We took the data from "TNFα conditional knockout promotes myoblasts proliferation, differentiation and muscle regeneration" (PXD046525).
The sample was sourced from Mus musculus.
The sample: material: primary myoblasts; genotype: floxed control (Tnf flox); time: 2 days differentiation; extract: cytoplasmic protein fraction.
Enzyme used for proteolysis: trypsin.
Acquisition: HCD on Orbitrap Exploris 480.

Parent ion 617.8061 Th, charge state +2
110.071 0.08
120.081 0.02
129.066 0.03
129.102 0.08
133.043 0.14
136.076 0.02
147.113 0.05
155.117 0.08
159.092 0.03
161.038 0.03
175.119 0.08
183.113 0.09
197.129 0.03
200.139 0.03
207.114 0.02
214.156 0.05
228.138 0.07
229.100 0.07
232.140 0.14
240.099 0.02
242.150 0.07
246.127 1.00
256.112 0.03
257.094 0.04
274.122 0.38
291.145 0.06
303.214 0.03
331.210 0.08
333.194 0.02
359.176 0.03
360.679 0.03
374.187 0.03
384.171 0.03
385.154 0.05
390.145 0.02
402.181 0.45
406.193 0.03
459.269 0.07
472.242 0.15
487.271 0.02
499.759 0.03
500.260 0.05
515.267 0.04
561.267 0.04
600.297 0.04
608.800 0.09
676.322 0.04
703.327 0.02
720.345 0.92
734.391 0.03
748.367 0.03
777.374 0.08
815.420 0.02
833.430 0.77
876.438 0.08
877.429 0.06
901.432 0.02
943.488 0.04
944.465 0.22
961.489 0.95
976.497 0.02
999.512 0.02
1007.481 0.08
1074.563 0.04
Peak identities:
175.12	y1+ +R
232.14	y2+ +G
331.21	y3+ +V
459.27	y4+ +Q
720.35	y6+ +TC[Carbamidomethyl]
360.68	y6++
833.43	y7+ +I
961.49	y8+ +Q
274.12	b2+ +C[Carbamidomethyl]L
402.18	b3+ +Q
515.27	b4+ +I
815.42	y7-H2O+
944.47	y8-NH3+
472.24	y8-H2O++
256.11	b2-H2O+
384.17	b3-H2O+
385.15	b3-NH3+
133.04	a1+
246.13	a2+
374.19	a3+
487.27	a4+
608.80	prec-H2O++
214.16	internal-LQ-CO
242.15	internal-LQ
390.15	internal-TC[Carbamidomethyl]Q
What it could be:
#1 C[Carbamidomethyl]LQITC[Carbamidomethyl]QVGR: 99%
Monoisotopic mass: 1233.5958 Da
Precursor mass error: +1.5 ppm
Share of listed intensity explained: 78%
Bonds covered: 7 of 9
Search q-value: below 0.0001
From protein: Integrin alpha-V (Itgav, P43406)
Residues: 905-914
Species: Mus musculus
Stretches of unproven order: C1-L2, T5-C6